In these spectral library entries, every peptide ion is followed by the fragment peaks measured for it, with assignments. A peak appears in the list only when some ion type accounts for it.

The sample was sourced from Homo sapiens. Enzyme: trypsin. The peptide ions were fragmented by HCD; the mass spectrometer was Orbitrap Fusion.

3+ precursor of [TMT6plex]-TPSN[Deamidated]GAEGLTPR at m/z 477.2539
143.12=6 [internal GL-28]
145.06=14 [internal N[Deamidated]G-28]
158.09=8 [y1-17]
171.11=8 [internal GL]
173.05=7 [internal N[Deamidated]G]
173.09=11 [internal AE-28]
175.12=26 [y1]
187.07=4 [internal EG]
201.09=7 [internal AE]
215.14=3 [internal LT]
230.17=38 [intact tag]
255.14=44 [y2-17]
263.16=4 [y5-18(2+)]
272.17=40 [y2]
303.22=11 [a1]
331.22=67 [b1]
356.19=7 [y3-17]
373.22=26 [y3]
486.30=13 [y4]
497.29=20 [b3-18]
515.30=28 [b3]
525.32=4 [y5-18]
543.32=100 [y5]
612.31=5 [b4-18]
630.33=25 [b4]
654.35=19 [y6-18]
659.35=16 [a5]
669.34=12 [b5-18]
672.37=36 [y6]
687.35=61 [b5]
730.39=17 [a6]
740.38=5 [b6-18]
743.41=9 [y7]
758.39=20 [b6]
800.43=4 [y8]
944.45=4 [b8]
Confidence: confident

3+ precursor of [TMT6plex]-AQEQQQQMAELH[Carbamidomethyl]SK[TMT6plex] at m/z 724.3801
201.09=12 [internal AE]
230.17=100 [intact tag]
257.12=20 [internal QQ]
273.21=7 [a1]
301.21=16 [b1]
308.17=10 [internal LH[Carbamidomethyl]]
320.19=7 [y3-18(2+)]
329.20=38 [y3(2+)]
376.28=51 [y1]
385.74=8 [y4(2+)]
429.26=42 [b2]
463.31=98 [y2]
530.31=9 [a3]
558.31=38 [b3]
639.38=8 [y3-18]
657.38=52 [y3]
668.36=7 [b4-18]
686.37=50 [b4]
770.47=28 [y4]
786.42=12 [a5]
797.40=7 [b5-17]
814.43=49 [b5]
899.50=16 [y5]
925.45=8 [b6-17]
942.48=27 [b6]
970.55=18 [y6]
1070.53=17 [b7]
1101.58=13 [y7]
1201.60=14 [b8]
1401.65=17 [b10]
Confidence: probable

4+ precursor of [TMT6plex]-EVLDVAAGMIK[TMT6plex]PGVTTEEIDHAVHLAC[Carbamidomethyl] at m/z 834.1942
133.04=13 [immonium C(cam)]
155.08=7 [internal PG]
179.05=51 [y1]
223.15=6 [internal HL-28]
229.12=5 [internal LD]
230.17=52 [intact tag]
250.09=23 [y2]
251.15=12 [internal HL]
308.17=6 [internal HAV]
359.21=12 [b1]
458.28=17 [b2]
471.35=7 [internal IK[TMT6plex]]
500.23=13 [y4]
571.36=13 [b3]
659.41=13 [internal GMIK[TMT6plex]]
686.39=100 [b4]
785.46=44 [b5]
793.47=45 [b11(2+)]
856.49=28 [b6]
870.50=6 [b13(2+)]
888.81=7 [b21(3+)]
912.50=11 [b22(3+)]
920.04=7 [b14(2+)]
920.55=9 [b14(2+) 13C]
922.41=5 [y8]
927.53=11 [b7]
945.51=6 [b23(3+)]
984.55=22 [b8]
1085.61=5 [b17(2+)]
1115.59=12 [b9]
1228.68=7 [b10]
1264.19=17 [b20(2+)]
Confidence: confident